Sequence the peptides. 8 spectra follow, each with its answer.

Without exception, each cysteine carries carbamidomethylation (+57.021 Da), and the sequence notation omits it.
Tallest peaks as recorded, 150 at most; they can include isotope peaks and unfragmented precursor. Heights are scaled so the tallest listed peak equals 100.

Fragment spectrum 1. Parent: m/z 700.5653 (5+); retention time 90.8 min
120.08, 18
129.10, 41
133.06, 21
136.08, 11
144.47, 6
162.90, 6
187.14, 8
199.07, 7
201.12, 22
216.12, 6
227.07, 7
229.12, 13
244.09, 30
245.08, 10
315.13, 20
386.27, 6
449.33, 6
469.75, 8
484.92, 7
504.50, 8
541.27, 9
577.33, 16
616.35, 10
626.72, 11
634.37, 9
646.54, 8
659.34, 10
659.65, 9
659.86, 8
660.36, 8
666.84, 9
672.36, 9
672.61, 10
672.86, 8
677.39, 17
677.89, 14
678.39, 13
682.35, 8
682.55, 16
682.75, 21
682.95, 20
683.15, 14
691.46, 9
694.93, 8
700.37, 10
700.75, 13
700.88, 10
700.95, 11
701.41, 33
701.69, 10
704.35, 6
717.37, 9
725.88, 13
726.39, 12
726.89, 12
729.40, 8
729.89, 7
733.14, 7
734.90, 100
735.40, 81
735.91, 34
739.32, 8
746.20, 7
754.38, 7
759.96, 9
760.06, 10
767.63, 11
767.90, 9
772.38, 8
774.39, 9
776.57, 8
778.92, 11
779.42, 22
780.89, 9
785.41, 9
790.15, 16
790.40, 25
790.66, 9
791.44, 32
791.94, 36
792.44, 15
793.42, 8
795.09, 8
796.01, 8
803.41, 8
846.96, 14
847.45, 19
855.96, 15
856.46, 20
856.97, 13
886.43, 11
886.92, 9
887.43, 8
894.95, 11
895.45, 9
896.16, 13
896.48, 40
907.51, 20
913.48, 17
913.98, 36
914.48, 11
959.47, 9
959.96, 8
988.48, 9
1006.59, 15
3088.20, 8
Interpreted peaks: 616.35 (y5); 779.42 (y6 +Y); 907.51 (y7 +K); 1006.59 (y8 +V); 577.33 (y9(2+) +F); 677.39 (y11(2+) +SL); 734.90 (y12(2+) +N[Deamidated]); 791.44 (y13(2+) +L); 855.96 (y14(2+) +E); 913.48 (y15(2+) +D); 244.09 (b2 +DQ); 315.13 (b3 +A); 780.89 (b14(2+)); 894.95 (b16(2+) +LD); 959.47 (b17(2+) +E); 726.39 (y12-NH3(2+)); 846.96 (y14-H2O(2+)); 847.45 (y14-NH3(2+)); 227.07 (b2-NH3); 772.38 (b14-NH3(2+)); 886.43 (b16-NH3(2+)); 120.08 (imm F); 136.08 (imm Y); 677.89 (y11(2+) isotope); 678.39 (y11(2+) 2nd isotope); 735.40 (y12(2+) isotope); 735.91 (y12(2+) 2nd isotope); 791.94 (y13(2+) isotope); 792.44 (y13(2+) 2nd isotope); 856.46 (y14(2+) isotope); 856.97 (y14(2+) 2nd isotope); 895.45 (b16(2+) isotope); 913.98 (y15(2+) isotope); 914.48 (y15(2+) 2nd isotope); 959.96 (b17(2+) isotope)
Interpretation: DQAVKSEMSKLNTQLDELN[Deamidated]SLFVKYNRKAQ
Est. probability: 90%
Mods: deamidation on N19; Share of listed intensity explained: 48%; Measured neutral mass: 3497.790 Da

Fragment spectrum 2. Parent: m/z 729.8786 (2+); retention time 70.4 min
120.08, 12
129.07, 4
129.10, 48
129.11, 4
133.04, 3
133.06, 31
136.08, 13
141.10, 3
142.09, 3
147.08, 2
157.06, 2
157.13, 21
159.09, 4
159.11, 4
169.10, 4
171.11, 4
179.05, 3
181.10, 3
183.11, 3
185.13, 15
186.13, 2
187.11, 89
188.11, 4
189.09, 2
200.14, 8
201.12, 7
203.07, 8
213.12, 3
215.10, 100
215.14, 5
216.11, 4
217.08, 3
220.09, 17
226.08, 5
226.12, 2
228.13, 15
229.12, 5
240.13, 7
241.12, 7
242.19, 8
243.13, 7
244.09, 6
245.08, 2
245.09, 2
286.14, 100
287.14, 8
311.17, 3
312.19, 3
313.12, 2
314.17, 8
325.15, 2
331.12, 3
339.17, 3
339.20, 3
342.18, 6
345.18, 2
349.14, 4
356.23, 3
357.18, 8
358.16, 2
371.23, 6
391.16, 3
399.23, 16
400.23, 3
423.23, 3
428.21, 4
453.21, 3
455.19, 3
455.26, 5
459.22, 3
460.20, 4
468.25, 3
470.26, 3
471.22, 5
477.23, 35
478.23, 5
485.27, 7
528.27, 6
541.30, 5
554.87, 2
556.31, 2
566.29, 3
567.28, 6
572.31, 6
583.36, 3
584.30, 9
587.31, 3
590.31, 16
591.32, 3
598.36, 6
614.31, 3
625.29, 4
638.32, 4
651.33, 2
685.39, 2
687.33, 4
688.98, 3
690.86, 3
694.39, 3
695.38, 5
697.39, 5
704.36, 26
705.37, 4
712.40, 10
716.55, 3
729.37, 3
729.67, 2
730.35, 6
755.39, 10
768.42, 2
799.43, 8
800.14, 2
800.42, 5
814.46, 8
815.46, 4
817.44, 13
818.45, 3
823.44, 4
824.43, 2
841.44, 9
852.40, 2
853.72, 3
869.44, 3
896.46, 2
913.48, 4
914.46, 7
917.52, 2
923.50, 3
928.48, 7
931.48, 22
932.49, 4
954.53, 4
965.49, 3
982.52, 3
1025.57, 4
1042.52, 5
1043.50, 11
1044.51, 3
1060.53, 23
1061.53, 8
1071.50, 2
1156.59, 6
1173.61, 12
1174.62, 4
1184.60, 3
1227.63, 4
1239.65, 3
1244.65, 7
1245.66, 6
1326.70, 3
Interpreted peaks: 133.06 (y1 +N); 220.09 (y2 +S); 349.14 (y3 +E); 477.23 (y4 +K); 590.31 (y5 +L); 704.36 (y6 +N); 817.44 (y7 +L); 931.48 (y8 +N); 1060.53 (y9 +E); 1173.61 (y10 +L); 587.31 (y10(2+)); 1244.65 (y11 +A); 215.10 (b2 +DV); 286.14 (b3 +A); 399.23 (b4 +L); 528.27 (b5 +E); 755.39 (b7 +NL); 869.44 (b8 +N); 982.52 (b9 +L); 1239.65 (b11 +KE); 1326.70 (b12 +S); 203.07 (y2-NH3); 331.12 (y3-H2O); 459.22 (y4-H2O); 460.20 (y4-NH3); 572.31 (y5-H2O); 687.33 (y6-NH3); 799.43 (y7-H2O); 800.42 (y7-NH3); 913.48 (y8-H2O); 914.46 (y8-NH3); 1042.52 (y9-H2O); 1043.50 (y9-NH3); 1156.59 (y10-NH3); 1227.63 (y11-NH3); 614.31 (y11-NH3(2+)); 625.29 (b6-NH3); 852.40 (b8-NH3); 965.49 (b9-NH3); 187.11 (a2); 371.23 (a4); 841.44 (a8); 954.53 (a9); 157.13 (int AL-CO); 171.11 (int VA); 185.13 (int AL); 189.09 (int ES-CO); 200.14 (int NL-CO); 215.14 (int LE-CO); 217.08 (int ES); 226.08 (int EN-H2O); 228.13 (int NL); 242.19 (int LK); 243.13 (int LE); 244.09 (int EN); 314.17 (int ALE); 339.17 (int LEN-H2O); 342.18 (int NLN); 345.18 (int KES); 356.23 (int NLK); 357.18 (int LEN); 428.21 (int ALEN); 455.26 (int NLNL); 470.26 (int LENL); 471.22 (int ENLN); 485.27 (int NLKE); 186.13 (int AL isotope); 188.11 (a2 isotope); 216.11 (b2 isotope); 245.09 (int EN isotope); 287.14 (b3 isotope); 400.23 (b4 isotope); 478.23 (y4 isotope); 591.32 (y5 isotope); 705.37 (y6 isotope); 818.45 (y7 isotope); 932.49 (y8 isotope); 1044.51 (y9-NH3 isotope); 1061.53 (y9 isotope); 1174.62 (y10 isotope); 1245.66 (y11 isotope)
Interpretation: DVALENLNLKESN
Est. probability: 99%
Mods: none; Share of listed intensity explained: 73%; Measured neutral mass: 1457.743 Da; Specificity: one end was not made by the enzyme

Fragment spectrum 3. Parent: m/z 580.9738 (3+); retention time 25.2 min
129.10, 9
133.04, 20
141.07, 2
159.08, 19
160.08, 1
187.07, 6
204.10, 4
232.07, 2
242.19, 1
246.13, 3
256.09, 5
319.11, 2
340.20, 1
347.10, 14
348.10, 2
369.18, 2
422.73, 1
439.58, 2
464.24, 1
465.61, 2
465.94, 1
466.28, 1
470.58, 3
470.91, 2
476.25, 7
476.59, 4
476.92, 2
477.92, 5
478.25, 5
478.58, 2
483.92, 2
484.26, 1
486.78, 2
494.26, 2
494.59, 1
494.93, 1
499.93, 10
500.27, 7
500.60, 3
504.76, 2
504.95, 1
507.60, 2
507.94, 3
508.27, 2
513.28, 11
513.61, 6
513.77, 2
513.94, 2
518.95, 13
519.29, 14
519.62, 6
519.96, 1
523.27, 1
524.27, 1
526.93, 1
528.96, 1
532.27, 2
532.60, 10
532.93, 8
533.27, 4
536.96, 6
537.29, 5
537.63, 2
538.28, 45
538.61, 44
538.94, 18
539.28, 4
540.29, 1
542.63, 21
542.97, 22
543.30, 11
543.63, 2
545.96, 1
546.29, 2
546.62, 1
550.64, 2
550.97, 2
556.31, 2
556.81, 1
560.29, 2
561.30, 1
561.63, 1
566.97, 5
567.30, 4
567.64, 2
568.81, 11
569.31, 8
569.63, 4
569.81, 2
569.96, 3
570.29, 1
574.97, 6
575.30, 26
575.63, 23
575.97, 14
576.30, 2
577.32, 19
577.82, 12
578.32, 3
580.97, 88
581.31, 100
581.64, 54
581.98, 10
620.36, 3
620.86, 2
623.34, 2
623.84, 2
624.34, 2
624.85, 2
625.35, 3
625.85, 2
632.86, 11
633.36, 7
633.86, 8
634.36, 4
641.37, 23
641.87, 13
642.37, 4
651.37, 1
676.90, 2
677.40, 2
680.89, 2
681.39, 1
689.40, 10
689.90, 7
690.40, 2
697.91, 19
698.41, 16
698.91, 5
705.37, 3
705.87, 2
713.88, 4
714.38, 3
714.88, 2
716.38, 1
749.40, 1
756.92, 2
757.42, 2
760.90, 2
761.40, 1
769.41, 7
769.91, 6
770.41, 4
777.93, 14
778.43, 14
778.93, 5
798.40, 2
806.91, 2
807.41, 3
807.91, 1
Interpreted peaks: 466.28 (y3 +RYK); 340.20 (y5(2+) +GR); 577.32 (y9(2+)); 641.37 (y10(2+) +K); 697.91 (y11(2+) +L); 465.61 (y11(3+)); 777.93 (y12(2+) +C); 518.95 (y12(3+)); 542.63 (y13(3+) +A); 187.07 (b2 +DA); 347.10 (b3 +C); 716.38 (b12(2+)); 129.10 (y1-H2O); 540.29 (y8-NH3(2+)); 568.81 (y9-NH3(2+)); 632.86 (y10-NH3(2+)); 689.40 (y11-NH3(2+)); 769.41 (y12-NH3(2+)); 159.08 (a2); 319.11 (a3); 574.97 (prec-H2O(3+)); 575.30 (prec-NH3(3+)); 580.97 (prec(3+)); 232.07 (int AC); 242.19 (int LK); 133.04 (imm C(cam)); 160.08 (a2 isotope); 348.10 (b3 isotope); 465.94 (y11(3+) isotope); 519.29 (y12(3+) isotope); 519.62 (y12(3+) 2nd isotope); 519.96 (y12(3+) 3rd isotope); 542.97 (y13(3+) isotope); 543.30 (y13(3+) 2nd isotope); 543.63 (y13(3+) 3rd isotope); 569.31 (y9-NH3(2+) isotope); 569.81 (y9-NH3(2+) 2nd isotope); 575.63 (prec-NH3(3+) isotope); 575.97 (prec-NH3(3+) 2nd isotope); 576.30 (prec-NH3(3+) 3rd isotope); 577.82 (y9(2+) isotope); 578.32 (y9(2+) 2nd isotope); 581.31 (prec(3+) isotope); 581.64 (prec(3+) 2nd isotope); 581.98 (prec(3+) 3rd isotope); 633.36 (y10-NH3(2+) isotope); 633.86 (y10-NH3(2+) 2nd isotope); 634.36 (y10-NH3(2+) 3rd isotope); 641.87 (y10(2+) isotope); 642.37 (y10(2+) 2nd isotope); 689.90 (y11-NH3(2+) isotope); 690.40 (y11-NH3(2+) 2nd isotope); 698.41 (y11(2+) isotope); 698.91 (y11(2+) 2nd isotope); 769.91 (y12-NH3(2+) isotope); 770.41 (y12-NH3(2+) 2nd isotope); 778.43 (y12(2+) isotope); 778.93 (y12(2+) 2nd isotope)
Interpretation: DACLKGNFRGRRYK
Est. probability: 99%
Mods: only the fixed ones; Share of listed intensity explained: 67%; Measured neutral mass: 1739.900 Da; Specificity: one end was not made by the enzyme

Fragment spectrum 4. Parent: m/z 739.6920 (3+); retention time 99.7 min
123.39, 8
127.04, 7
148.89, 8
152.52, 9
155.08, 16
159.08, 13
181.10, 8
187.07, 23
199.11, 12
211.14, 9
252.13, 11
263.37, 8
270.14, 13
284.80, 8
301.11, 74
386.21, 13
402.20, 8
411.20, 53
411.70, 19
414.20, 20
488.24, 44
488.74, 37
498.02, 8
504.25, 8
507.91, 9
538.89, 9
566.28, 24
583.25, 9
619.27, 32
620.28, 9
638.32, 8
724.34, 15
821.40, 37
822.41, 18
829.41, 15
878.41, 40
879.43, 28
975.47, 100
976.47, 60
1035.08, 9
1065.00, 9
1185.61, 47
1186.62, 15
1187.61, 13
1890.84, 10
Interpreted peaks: 566.28 (y4); 724.34 (y6 +SA); 821.40 (y7 +P); 411.20 (y7(2+)); 878.41 (y8 +G); 975.47 (y9 +P); 488.24 (y9(2+)); 1185.61 (y11 +PL); 187.07 (b2 +DA); 301.11 (b3 +N); 414.20 (b4 +I); 402.20 (y7-H2O(2+)); 159.08 (a2); 386.21 (a4); 155.08 (int PG); 181.10 (int PT-H2O); 199.11 (int PT); 211.14 (int IP); 252.13 (int PGP); 270.14 (int PTA); 619.27 (int PTAFSD); 411.70 (y7(2+) isotope); 488.74 (y9(2+) isotope); 620.28 (int PTAFSD isotope); 822.41 (y7 isotope); 976.47 (y9 isotope); 1186.62 (y11 isotope)
Interpretation: DANIPTAFSDPLPGPSAPRYM
Est. probability: 90%
Mods: none; Share of listed intensity explained: 81%; Measured neutral mass: 2216.054 Da; Specificity: one end was not made by the enzyme

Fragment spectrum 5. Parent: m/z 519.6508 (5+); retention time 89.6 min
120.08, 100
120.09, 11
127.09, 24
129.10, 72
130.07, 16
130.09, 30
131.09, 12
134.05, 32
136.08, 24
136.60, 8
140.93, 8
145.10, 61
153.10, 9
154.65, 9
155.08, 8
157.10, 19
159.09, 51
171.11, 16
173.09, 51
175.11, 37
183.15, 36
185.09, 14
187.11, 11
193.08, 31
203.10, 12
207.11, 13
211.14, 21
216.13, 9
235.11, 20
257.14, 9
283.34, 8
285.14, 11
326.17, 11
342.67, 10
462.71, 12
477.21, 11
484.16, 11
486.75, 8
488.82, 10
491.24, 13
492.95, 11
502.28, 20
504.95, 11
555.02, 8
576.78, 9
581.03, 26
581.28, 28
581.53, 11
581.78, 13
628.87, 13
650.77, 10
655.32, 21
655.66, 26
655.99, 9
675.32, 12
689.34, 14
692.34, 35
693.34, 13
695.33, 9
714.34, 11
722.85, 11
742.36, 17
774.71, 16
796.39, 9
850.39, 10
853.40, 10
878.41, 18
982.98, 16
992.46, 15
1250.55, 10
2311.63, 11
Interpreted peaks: 193.08 (y2 +SS); 477.21 (y4 +HF); 692.34 (y6 +SK); 878.41 (y7 +W); 992.46 (y8 +N); 1250.55 (y10 +EE); 173.09 (b2 +AT); 155.08 (b2-H2O); 145.10 (a2); 120.08 (imm F); 136.08 (imm Y); 159.09 (imm W); 693.34 (y6 isotope)
Interpretation: ATTPLYHGFKEVEENWSKHFSS
Est. probability: 90%
Mods: none; Share of listed intensity explained: 32%; Measured neutral mass: 2593.218 Da; Specificity: one end was not made by the enzyme

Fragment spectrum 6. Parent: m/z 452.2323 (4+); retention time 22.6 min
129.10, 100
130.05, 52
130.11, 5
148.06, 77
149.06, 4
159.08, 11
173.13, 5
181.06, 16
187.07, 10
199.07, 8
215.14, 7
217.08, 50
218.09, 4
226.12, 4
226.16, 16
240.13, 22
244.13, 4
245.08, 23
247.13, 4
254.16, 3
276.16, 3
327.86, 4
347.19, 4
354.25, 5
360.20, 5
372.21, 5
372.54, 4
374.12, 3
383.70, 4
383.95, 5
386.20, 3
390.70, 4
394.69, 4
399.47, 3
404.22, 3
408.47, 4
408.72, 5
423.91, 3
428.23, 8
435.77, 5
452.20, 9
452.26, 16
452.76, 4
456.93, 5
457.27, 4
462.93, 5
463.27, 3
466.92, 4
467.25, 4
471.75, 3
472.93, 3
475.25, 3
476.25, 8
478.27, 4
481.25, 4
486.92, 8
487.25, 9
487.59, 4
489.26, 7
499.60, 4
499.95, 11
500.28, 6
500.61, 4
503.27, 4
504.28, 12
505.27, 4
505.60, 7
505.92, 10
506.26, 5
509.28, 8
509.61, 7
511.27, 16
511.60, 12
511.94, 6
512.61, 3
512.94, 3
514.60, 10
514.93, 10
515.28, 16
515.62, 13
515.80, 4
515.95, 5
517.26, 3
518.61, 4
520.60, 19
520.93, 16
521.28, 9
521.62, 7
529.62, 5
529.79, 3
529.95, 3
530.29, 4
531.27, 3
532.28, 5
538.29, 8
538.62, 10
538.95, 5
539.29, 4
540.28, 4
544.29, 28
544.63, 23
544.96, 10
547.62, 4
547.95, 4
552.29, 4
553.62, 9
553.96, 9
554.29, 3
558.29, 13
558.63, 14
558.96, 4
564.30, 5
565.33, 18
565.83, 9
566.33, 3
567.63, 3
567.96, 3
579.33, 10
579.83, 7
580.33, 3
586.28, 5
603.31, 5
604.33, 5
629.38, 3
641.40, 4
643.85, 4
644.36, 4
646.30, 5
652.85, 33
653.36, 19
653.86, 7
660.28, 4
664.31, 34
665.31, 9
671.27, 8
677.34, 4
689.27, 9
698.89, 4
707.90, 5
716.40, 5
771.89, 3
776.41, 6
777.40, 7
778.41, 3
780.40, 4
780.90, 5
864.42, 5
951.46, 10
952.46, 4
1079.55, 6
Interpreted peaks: 148.06 (y1 +E); 247.13 (y2 +V); 504.28 (y4 +RT); 664.31 (y5 +C); 777.40 (y6 +L); 864.42 (y7 +S); 951.46 (y8 +S); 1079.55 (y9 +K); 540.28 (y9(2+)); 604.33 (y10(2+) +K); 652.85 (y11(2+) +P); 478.27 (y12(3+) +K); 564.30 (y14(3+) +EE); 245.08 (b2 +DE); 374.12 (b3 +E); 428.23 (b7(2+)); 471.75 (b8(2+) +S); 486.92 (b12(3+)); 780.40 (b13(2+) +T); 520.60 (b13(3+)); 553.62 (b14(3+) +V); 130.05 (y1-H2O); 487.25 (y4-NH3); 244.13 (y4-NH3(2+)); 646.30 (y5-H2O); 531.27 (y9-H2O(2+)); 643.85 (y11-H2O(2+)); 707.90 (y12-H2O(2+)); 771.89 (b13-NH3(2+)); 217.08 (a2); 226.16 (int KP); 354.25 (int KPK); 517.26 (int SLCR); 641.40 (int PKKSSL); 149.06 (y1 isotope); 218.09 (a2 isotope); 520.93 (b13(3+) isotope); 553.96 (b14(3+) isotope); 554.29 (b14(3+) 2nd isotope); 653.36 (y11(2+) isotope); 653.86 (y11(2+) 2nd isotope); 665.31 (y5 isotope); 778.41 (y6 isotope); 780.90 (b13(2+) isotope); 952.46 (y8 isotope)
Interpretation: DEEKPKKSSLCRTVE
Est. probability: 99%
Mods: only the fixed ones; Share of listed intensity explained: 40%; Measured neutral mass: 1804.900 Da; Specificity: one end was not made by the enzyme

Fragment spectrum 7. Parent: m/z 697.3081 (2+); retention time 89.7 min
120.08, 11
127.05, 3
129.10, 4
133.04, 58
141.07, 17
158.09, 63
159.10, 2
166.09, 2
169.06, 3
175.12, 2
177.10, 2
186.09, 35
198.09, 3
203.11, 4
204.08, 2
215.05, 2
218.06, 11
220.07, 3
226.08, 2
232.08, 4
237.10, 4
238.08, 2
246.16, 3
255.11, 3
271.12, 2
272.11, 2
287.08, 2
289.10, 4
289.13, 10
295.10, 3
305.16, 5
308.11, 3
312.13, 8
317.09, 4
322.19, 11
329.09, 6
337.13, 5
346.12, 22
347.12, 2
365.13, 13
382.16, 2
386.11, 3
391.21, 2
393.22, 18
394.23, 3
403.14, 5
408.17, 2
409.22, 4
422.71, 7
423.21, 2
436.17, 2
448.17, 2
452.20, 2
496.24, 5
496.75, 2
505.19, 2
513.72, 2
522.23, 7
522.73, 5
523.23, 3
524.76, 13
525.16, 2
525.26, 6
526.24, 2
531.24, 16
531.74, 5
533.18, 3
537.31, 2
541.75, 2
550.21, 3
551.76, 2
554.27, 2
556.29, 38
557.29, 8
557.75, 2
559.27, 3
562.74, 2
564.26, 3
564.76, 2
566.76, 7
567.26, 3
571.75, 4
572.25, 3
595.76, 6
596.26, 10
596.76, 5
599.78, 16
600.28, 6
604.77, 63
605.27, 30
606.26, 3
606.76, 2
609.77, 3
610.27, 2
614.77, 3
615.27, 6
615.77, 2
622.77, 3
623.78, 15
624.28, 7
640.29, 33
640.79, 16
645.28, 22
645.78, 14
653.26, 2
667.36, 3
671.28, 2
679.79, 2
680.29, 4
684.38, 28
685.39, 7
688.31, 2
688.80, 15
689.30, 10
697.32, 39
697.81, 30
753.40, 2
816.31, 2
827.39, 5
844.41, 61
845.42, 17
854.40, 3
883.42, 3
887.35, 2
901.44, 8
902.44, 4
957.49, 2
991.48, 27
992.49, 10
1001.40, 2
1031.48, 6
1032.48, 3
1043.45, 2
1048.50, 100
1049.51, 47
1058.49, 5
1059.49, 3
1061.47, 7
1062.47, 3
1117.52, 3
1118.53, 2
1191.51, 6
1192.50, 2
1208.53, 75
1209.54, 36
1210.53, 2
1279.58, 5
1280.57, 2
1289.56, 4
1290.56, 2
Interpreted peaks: 166.09 (y1 +F); 322.19 (y2 +R); 393.22 (y3 +A); 556.29 (y4 +Y); 684.38 (y5 +K); 844.41 (y6 +C); 422.71 (y6(2+)); 991.48 (y7 +F); 496.24 (y7(2+)); 1048.50 (y8 +G); 524.76 (y8(2+)); 1208.53 (y9 +C); 604.77 (y9(2+)); 1279.58 (y10 +A); 640.29 (y10(2+)); 186.09 (b2 +NA); 346.12 (b3 +C); 403.14 (b4 +G); 550.21 (b5 +F); 1001.40 (b8 +CKY); 614.77 (b10(2+) +AR); 305.16 (y2-NH3); 667.36 (y5-NH3); 827.39 (y6-NH3); 1031.48 (y8-NH3); 1191.51 (y9-NH3); 596.26 (y9-NH3(2+)); 169.06 (b2-NH3); 329.09 (b3-NH3); 386.11 (b4-NH3); 533.18 (b5-NH3); 606.26 (b10-NH3(2+)); 158.09 (a2); 688.31 (prec-H2O(2+)); 688.80 (prec-NH3(2+)); 697.32 (prec(2+)); 204.08 (int AC-CO); 218.06 (int CG); 232.08 (int AC); 289.10 (int ACG); 289.13 (int CK); 308.11 (int FC); 365.13 (int CGF); 391.21 (int YAR); 436.17 (int ACGF); 452.20 (int CKY); 523.23 (int CKYA); 525.16 (int CGFC); 120.08 (imm F); 133.04 (imm C(cam)); 159.10 (a2 isotope); 347.12 (b3 isotope); 394.23 (y3 isotope); 423.21 (y6(2+) isotope); 496.75 (y7(2+) isotope); 525.26 (y8(2+) isotope); 557.29 (y4 isotope); 596.76 (y9-NH3(2+) isotope); 605.27 (y9(2+) isotope); 606.76 (b10-NH3(2+) isotope); 640.79 (y10(2+) isotope); 685.39 (y5 isotope); 689.30 (prec-NH3(2+) isotope); 697.81 (prec(2+) isotope); 845.42 (y6 isotope); 992.49 (y7 isotope); 1032.48 (y8-NH3 isotope); 1049.51 (y8 isotope); 1192.50 (y9-NH3 isotope); 1209.54 (y9 isotope); 1210.53 (y9 2nd isotope); 1280.57 (y10 isotope)
Interpretation: NACGFCKYARF
Est. probability: 99%
Mods: only the fixed ones; Share of listed intensity explained: 77%; Measured neutral mass: 1392.602 Da; Specificity: one end was not made by the enzyme

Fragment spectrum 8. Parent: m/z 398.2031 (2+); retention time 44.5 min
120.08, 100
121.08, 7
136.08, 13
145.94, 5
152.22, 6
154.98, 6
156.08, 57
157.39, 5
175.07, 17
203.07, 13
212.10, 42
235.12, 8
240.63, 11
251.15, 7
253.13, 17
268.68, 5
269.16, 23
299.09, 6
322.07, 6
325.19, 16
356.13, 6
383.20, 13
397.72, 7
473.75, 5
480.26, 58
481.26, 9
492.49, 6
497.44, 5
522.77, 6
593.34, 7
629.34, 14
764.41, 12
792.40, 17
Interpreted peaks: 156.08 (y1 +H); 269.16 (y2 +L); 383.20 (y3 +N); 480.26 (y4 +P); 240.63 (y4(2+)); 593.34 (y5 +I); 203.07 (b2 +DS); 251.15 (y2-H2O); 175.07 (a2); 325.19 (int IPN); 481.26 (y4 isotope)
Interpretation: DSIPNLH
Est. probability: 99%
Mods: none; Share of listed intensity explained: 43%; Measured neutral mass: 794.392 Da; Specificity: one end was not made by the enzyme

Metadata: Digestion was done with Asp-N. The spectra come from Orbitrap Exploris 480, and fragmentation was by HCD.